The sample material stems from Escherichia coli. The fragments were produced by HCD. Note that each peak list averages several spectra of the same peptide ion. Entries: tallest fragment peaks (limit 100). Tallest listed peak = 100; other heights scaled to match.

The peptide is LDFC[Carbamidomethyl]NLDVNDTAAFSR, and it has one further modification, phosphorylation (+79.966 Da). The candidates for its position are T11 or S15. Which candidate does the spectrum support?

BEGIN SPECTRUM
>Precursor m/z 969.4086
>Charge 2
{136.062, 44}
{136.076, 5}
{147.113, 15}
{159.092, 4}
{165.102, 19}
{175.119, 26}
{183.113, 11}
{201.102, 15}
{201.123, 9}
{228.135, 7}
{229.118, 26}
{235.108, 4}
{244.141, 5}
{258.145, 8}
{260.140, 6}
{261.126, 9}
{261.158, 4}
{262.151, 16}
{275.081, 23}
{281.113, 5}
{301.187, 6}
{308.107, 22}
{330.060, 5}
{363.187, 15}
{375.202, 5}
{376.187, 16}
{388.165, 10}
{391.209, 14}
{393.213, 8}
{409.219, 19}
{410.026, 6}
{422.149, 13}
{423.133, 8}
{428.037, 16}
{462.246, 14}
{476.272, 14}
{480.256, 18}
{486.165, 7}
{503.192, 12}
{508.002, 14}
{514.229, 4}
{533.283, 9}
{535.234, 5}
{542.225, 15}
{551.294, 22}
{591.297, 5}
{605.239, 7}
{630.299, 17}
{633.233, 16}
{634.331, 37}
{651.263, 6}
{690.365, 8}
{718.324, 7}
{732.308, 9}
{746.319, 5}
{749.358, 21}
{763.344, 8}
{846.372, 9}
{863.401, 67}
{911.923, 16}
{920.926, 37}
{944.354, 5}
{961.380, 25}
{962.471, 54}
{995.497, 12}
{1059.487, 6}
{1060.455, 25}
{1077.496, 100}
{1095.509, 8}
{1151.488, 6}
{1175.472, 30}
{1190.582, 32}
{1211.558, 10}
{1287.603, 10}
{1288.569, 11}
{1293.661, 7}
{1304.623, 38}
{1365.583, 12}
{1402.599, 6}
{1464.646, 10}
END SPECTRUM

Modified at T11: LDFC[Carbamidomethyl]NLDVNDT[Phospho]AAFSR. Ion evidence (y3+ at 409.219, y4+ at 480.256 and y5+ at 551.294) fits T11, not S15.

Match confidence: very likely
Also possible: LDFC[Carbamidomethyl]NLDVNDTAAFS[Phospho]R [long shot]
Peak identities for the leading candidate:
175.119: y1+
201.123: a2+
228.135: NL internal
229.118: b2+
235.108: FS internal
244.141: y2-H2O+
262.151: y2+
275.081: C[Carbamidomethyl]N internal
308.107: FC[Carbamidomethyl] internal
376.187: b3+
388.165: C[Carbamidomethyl]NL internal
391.209: y3-H2O+
409.219: y3+
422.149: FC[Carbamidomethyl]N internal
423.133: DFC[Carbamidomethyl] internal
462.246: y4-H2O+
480.256: y4+
503.192: C[Carbamidomethyl]NLD internal
533.283: y5-H2O+
535.234: FC[Carbamidomethyl]NL internal
551.294: y5+
633.233: b5-NH3+
634.331: y6-H3PO4+
732.308: y6+
746.319: b6-NH3+
749.358: y7-H3PO4+
763.344: b6+
863.401: y8-H3PO4+
944.354: y8-NH3+
961.380: y8+
962.471: y9-H3PO4+
1060.455: y9+
1077.496: y10-H3PO4+
1175.472: y10+
1190.582: y11-H3PO4+
1288.569: y11+
1304.623: y12-H3PO4+
1402.599: y12+
1464.646: y13-H3PO4+